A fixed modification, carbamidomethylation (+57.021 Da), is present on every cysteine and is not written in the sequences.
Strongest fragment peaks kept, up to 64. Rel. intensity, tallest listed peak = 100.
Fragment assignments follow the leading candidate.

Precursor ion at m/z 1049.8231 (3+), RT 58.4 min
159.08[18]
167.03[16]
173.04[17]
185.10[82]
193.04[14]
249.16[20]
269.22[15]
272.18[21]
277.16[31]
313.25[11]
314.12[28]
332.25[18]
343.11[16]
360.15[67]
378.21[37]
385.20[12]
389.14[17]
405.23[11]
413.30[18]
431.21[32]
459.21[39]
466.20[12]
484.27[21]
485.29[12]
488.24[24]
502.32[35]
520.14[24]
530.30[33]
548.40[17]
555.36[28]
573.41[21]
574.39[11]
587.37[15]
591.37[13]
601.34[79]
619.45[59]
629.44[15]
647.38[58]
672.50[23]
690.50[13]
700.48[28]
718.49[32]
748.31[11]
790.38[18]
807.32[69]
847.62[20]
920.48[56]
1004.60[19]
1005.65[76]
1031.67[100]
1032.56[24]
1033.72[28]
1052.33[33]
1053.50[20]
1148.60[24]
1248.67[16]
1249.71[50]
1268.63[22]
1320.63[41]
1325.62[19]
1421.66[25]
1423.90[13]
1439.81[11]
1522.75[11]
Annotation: [(185.10, "y1 +R[Label:13C(6)15N(4)]"), (647.38, "y5"), (807.32, "y6 +C"), (920.48, "y7 +I"), (1148.60, "y9 +DI"), (1249.71, "y10 +T"), (1320.63, "y11 +A"), (1421.66, "y12 +T"), (1522.75, "y13 +T"), (1248.67, "y23²⁺"), (1423.90, "y26²⁺ +PSR[Label:13C(6)15N(4)]"), (1268.63, "b11"), (1325.62, "b12 +G"), (1439.81, "b14 +GG"), (790.38, "y6-NH3"), (159.08, "a2")]
First choice: SVDPSR[Label:13C(6)15N(4)]PVQYEGGGADTTATDIICPMYAR[Label:13C(6)15N(4)]
Chance of being right: 99%
Mods: a heavy SILAC label on R6 and a heavy SILAC label on R29; Elemental formula: C120[13C]12H207N29[15N]8O47S2; Explained intensity: 29%; Neutral mass: 3146.447 Da

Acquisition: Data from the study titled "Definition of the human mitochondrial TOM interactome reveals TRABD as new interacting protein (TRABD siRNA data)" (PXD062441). Sample: Homo sapiens. The sample: strain: HEK293 Flp-In T-REx; material: whole cell lysate; medium: SILAC DMEM high glucose with 10% dialyzed FBS; time: 72 h after siRNA transfection; silac mix: TRABD siRNA versus non-targeting siRNA. The peptides result from digestion with trypsin. Note that the data were acquired on Orbitrap Ascend with HCD fragmentation. Fragments were measured at unit resolution, so match them within 0.5 m/z.